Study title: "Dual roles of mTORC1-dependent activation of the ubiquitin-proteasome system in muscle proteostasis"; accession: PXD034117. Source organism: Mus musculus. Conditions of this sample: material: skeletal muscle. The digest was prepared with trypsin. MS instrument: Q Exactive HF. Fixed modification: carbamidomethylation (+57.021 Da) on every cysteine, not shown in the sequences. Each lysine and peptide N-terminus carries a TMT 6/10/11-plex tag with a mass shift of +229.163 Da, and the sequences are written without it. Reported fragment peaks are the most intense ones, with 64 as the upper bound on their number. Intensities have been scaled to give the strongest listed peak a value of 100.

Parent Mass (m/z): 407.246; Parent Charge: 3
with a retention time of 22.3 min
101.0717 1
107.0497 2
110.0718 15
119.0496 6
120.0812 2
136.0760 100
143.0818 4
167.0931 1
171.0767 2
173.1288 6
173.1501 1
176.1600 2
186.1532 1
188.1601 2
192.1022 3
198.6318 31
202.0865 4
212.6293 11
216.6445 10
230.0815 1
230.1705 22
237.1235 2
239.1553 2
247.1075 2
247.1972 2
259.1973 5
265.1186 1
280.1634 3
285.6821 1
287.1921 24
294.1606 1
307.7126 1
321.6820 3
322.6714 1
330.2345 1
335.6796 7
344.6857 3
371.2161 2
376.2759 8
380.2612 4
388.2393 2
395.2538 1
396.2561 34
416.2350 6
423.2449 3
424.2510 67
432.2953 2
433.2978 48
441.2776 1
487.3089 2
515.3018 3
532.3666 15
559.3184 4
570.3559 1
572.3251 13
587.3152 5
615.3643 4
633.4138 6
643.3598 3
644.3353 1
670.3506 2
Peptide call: GHYTVGK
Assignment confidence: near certain, 99%
Modifications: only the fixed ones | Backbone bonds with an ion: 6 of 6 | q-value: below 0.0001 | Precursor neutral mass: 1218.716 Da
Marked peaks:
* 376.2759 = y1
* 433.2978 = y2
* 532.3666 = y3
* 633.4138 = y4
* 287.1921 = b1
* 424.2510 = b2
* 212.6293 = b2(2+)
* 587.3152 = b3
* 294.1606 = b3(2+)
* 344.6857 = b4(2+)
* 670.3506 = b4-H2O
* 335.6796 = b4-H2O(2+)
* 259.1973 = a1
* 396.2561 = a2
* 559.3184 = a3
* 237.1235 = YT-CO internal
* 247.1075 = YT-H2O internal
* 265.1186 = YT internal
* 110.0718 = immonium H
* 136.0760 = immonium Y
* 230.1705 = cleaved tag